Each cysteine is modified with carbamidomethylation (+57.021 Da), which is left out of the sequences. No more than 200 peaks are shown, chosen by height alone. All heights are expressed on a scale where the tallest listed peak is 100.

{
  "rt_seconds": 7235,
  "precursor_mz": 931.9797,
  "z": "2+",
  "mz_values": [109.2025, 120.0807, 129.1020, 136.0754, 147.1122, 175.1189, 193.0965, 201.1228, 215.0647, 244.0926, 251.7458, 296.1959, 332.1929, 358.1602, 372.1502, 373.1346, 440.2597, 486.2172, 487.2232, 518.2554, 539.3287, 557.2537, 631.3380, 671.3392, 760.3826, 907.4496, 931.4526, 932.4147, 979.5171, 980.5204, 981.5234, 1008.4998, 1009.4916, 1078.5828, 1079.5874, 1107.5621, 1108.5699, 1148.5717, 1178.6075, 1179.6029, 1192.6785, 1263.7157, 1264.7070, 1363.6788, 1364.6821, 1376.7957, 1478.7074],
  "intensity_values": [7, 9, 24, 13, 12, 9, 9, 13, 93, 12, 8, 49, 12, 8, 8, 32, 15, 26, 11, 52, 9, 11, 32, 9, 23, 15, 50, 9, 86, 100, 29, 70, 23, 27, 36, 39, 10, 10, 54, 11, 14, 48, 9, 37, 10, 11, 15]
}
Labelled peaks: Imm-F = 120.0807, y1-H2O = 129.1020, y1 = 147.1122, b2 = 201.1228, internal ADG = 244.0926, b3-H2O = 296.1959, y3 = 332.1929, internal ADGQ = 372.1502, y5 = 518.2554, y6 = 631.3380, y7 = 760.3826, y8 = 907.4496, y9 = 1008.4998, y10 = 1107.5621, y10 iso1 = 1108.5699, y11 = 1178.6075, y11 iso1 = 1179.6029, y13 = 1363.6788, y13 iso1 = 1364.6821, y14 = 1478.7074
ID: VTLADGQAVTFEIGEGQK, probability 99%
Molecular formula: C81H131N21O29 | Calculated mass: 1861.9422 Da | Precursor error: +1.4 ppm | Matched intensity: 42% | Bonds covered: 12 of 17 | Neutral mass: 1861.945 Da | Residues whose order the peaks leave open: V1-T2, L3-A4, G6-Q7, G14-E15, G16-Q17

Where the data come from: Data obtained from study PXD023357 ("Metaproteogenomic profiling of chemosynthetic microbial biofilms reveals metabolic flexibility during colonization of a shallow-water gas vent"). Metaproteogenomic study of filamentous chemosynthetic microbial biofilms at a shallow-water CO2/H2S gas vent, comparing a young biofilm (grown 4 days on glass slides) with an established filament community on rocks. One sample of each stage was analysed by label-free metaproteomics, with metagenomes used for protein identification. Protease used: trypsin.